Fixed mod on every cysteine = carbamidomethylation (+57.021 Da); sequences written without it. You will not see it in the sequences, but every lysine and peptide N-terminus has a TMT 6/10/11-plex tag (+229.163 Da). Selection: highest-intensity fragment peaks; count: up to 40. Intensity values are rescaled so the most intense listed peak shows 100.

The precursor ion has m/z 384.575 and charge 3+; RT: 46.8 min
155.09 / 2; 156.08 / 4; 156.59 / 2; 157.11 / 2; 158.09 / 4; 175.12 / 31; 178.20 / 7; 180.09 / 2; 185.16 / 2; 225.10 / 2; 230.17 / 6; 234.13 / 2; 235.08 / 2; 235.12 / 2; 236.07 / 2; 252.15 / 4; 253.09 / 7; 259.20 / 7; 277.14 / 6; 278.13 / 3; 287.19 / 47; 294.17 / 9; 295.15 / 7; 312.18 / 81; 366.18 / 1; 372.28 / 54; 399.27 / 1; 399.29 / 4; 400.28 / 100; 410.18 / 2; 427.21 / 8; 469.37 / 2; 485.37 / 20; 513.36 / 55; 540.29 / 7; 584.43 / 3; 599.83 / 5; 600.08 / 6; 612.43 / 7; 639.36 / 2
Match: GLLVIDHR (99%)
Matched intensity: 89%
Bond coverage: 7 of 7
Protein match: Glycine N-methyltransferase (Gnmt, Q9QXF8)
Observed mass: 1150.703 Da
Peptide ends: one end was not made by the enzyme
Residues whose order the peaks leave open: none
Assigned peaks:
156.59  y2++
157.11  y1-H2O+
158.09  y1-NH3+
175.12  y1+
225.10  internal-DH-CO
230.17  cleaved tag
253.09  internal-DH
259.20  a1+
287.19  b1+
294.17  y2-H2O+
295.15  y2-NH3+
312.18  y2+
366.18  internal-IDH
372.28  a2+
400.28  b2+
410.18  y3-NH3+
427.21  y3+
485.37  a3+
513.36  b3+
540.29  y4+
584.43  a4+
612.43  b4+
639.36  y5+

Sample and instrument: The origin of the sample is Mus musculus. Experimental condition: run type: fraction series; material: liver; genotype: Hlcs floxed; time: 24 h fasted; tmt mix: eGFP-injected control and iCre-injected Hlcs liver knockout; fraction: 8. Digest: trypsin. The spectra come from Orbitrap Fusion Lumos, and fragmentation was by HCD.